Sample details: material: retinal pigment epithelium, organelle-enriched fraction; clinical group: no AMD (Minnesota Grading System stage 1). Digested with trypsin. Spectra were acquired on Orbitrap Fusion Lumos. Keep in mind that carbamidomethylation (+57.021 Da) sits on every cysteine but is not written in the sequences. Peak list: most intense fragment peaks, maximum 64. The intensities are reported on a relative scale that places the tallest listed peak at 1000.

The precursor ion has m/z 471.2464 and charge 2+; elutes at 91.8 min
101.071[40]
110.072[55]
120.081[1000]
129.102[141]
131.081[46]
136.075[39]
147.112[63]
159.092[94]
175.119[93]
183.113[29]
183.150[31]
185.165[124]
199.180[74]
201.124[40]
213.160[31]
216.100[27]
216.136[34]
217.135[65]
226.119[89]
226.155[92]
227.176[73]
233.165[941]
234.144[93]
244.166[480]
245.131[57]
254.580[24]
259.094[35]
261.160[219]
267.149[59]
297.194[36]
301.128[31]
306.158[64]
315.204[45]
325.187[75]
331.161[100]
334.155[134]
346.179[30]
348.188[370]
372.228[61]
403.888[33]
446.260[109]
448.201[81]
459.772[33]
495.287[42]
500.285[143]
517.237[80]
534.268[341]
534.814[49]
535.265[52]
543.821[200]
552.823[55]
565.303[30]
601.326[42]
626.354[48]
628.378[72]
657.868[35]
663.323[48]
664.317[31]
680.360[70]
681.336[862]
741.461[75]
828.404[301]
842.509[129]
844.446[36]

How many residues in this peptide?
Its length is 7 residues.

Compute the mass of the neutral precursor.
Neutral mass = 2 × (m/z − 1.00728) = 940.478 Da.

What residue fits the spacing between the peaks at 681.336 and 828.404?
The gap amounts to 147.068; the matching residue is phenylalanine (F) at residue mass 147.068.

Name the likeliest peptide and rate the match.
1. LFFWNSK - high

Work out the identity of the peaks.
imm. F (120.081); a2 (233.165); y5 (681.336); y3 (348.188); y4 (534.268); y6 (828.404); b2 (261.160); y1-H2O (129.102); FW internal (334.155); y3-NH3 (331.161); imm. W (159.092); y2 (234.144); FWN internal (448.201); y4-NH3 (517.237); FW-CO internal (306.158); y1 (147.112); y5-H2O (663.323); y2-H2O (216.136); WN internal (301.128)
Likely interfering peptide: VLDPFTIKPLDR, charge 3, m/z 471.94; its peaks: y1 (175.119); b2 (213.160); y4 (500.285); y5 (628.378); y6 (741.461); y7 (842.509)